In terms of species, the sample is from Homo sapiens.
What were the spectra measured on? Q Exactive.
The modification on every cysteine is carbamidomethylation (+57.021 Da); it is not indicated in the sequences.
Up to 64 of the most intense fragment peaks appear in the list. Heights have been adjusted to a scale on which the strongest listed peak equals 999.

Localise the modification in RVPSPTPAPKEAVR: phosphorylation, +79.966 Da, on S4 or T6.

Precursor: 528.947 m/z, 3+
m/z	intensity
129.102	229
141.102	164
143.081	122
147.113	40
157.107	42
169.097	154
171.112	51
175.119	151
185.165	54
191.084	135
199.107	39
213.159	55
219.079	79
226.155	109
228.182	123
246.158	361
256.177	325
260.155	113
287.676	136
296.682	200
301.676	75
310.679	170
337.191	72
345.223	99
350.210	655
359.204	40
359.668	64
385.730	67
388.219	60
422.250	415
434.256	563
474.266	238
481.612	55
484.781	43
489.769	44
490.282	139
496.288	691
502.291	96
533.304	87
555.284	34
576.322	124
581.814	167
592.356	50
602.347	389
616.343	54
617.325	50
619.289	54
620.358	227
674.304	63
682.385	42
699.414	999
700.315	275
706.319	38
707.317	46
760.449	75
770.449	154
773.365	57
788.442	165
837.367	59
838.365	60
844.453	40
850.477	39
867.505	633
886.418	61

So it is S4: RVPS[Phospho]PTPAPKEAVR. Compatible with y9++ at 484.781 and y10++ at 533.304: S4. Not compatible: T6.

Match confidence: high, 99%
Interpreted peaks: 141.102 = int. PA-CO; 157.107 = y1-H2O; 169.097 = int. PA; 171.112 = int. AV; 175.119 = y1; 199.107 = int. PT; 226.155 = int. PK; 228.182 = a2; 256.177 = b2; 260.155 = b5-H3PO4++; 310.679 = b6-H3PO4++; 345.223 = y3; 350.210 = y6++; 359.204 = b7-H3PO4++; 359.668 = b6++; 385.730 = y7++; 422.250 = b4-H3PO4; 434.256 = y8++; 474.266 = y4; 484.781 = y9++; 496.288 = p-H3PO4+++; 533.304 = y10++; 616.343 = y12-H3PO4++; 620.358 = b6-H3PO4; 682.385 = y6-NH3; 699.414 = y6; 700.315 = b6-H2O; 770.449 = y7; 788.442 = b8-H3PO4; 850.477 = y8-NH3; 867.505 = y8; 886.418 = b8